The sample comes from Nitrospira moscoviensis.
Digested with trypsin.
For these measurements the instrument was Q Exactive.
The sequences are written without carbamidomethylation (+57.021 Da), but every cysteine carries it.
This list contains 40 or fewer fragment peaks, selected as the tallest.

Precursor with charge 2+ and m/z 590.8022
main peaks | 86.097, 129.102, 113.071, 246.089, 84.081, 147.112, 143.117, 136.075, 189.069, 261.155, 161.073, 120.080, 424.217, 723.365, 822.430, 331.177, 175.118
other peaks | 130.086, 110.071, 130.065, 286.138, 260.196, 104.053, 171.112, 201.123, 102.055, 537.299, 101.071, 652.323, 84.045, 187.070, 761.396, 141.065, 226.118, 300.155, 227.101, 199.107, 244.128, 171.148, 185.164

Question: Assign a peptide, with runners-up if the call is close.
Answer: GMGLVADIYNK (0.99)

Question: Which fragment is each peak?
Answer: 147.112: y1, 261.155: y2, 424.217: y3, 537.299: y4, 652.323: y5, 723.365: y6, 822.430: y7, 189.069: b2, 246.089: b3, 129.102: y1-H2O, 130.086: y1-NH3, 244.128: y2-NH3, 161.073: a2, 143.117: internal GL-CO, 171.112: internal GL, 187.070: internal AD, 286.138: internal VAD, 300.155: internal ADI, 84.081: imm. K-NH3, 86.097: imm. L/I, 104.053: imm. M, 136.075: imm. Y

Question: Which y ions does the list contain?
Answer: y1, y2, y3, y4, y5, y6 and y7.